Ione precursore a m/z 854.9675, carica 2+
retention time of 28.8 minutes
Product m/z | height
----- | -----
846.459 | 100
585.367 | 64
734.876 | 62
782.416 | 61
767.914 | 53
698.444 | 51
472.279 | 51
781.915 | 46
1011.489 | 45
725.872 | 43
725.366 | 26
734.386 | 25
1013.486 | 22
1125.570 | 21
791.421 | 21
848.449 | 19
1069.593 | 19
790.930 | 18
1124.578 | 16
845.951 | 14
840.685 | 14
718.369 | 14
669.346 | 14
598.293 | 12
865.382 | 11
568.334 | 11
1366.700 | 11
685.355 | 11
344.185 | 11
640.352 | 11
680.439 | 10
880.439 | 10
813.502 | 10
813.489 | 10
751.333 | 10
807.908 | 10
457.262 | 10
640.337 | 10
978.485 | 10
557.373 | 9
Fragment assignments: no assignments
Candidate peptides: unknown
Observed mass: 1707.920 Da

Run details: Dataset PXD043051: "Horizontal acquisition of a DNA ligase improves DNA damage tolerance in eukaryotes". The sample was obtained from Adineta vaga. Sample details: material: whole animal soluble protein extract. Enzyme used for proteolysis: trypsin. The experiment used timsTOF Pro as its mass spectrometer.